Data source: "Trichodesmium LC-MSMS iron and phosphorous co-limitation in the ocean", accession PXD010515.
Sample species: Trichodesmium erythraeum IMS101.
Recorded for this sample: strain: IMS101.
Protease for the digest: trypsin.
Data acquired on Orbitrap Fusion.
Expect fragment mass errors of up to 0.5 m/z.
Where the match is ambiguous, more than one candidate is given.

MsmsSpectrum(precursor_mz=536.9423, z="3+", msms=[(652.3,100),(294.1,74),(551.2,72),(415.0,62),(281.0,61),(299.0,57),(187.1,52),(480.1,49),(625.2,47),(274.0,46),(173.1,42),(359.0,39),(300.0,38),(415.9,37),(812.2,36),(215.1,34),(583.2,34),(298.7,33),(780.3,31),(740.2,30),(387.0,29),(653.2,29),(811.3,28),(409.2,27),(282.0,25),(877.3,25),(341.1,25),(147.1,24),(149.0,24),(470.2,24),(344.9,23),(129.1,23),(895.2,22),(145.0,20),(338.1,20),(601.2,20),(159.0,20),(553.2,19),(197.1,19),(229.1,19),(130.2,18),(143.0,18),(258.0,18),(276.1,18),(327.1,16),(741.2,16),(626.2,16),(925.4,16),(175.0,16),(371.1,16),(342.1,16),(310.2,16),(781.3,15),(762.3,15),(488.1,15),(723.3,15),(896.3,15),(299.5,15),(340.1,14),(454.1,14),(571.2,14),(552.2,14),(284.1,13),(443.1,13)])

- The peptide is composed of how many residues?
  It contains 16 residues.

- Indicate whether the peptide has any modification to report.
  No.

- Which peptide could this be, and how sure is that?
  ITLSGELDGATAADFK - 99%

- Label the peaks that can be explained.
  y(1) (147.1) | a(2) (187.1) | b(2)-H2O (197.1) | b(2) (215.1) | y(5)^2 or y(2)-H2O (276.1) | y(2) (294.1) | y(3) (409.2) | b(8)^2 or b(4) (415.0) | b(5)-H2O (454.1) | b(10)-H2O^2 (470.2) | y(4) (480.1) | y(5) (551.2) | y(5) isotope (552.2) | b(6)-H2O (583.2) | b(6) (601.2) | y(6) (652.3) | y(6) isotope (653.2) | y(7) (723.3) | y(8)-H2O (762.3) | y(8) (780.3) | y(8) isotope (781.3)

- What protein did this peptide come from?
  Anti-sigma factor antagonist (Tery_5015, Q10UZ7), residues 17 to 32.

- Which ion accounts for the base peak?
  The peak at m/z 652.3 is the ion y(6), which here means the last 6 residues (TAADFK), charge 1+.

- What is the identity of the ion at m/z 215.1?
  m/z 215.1, ion b(2), the first 2 residues (IT), charge 1+.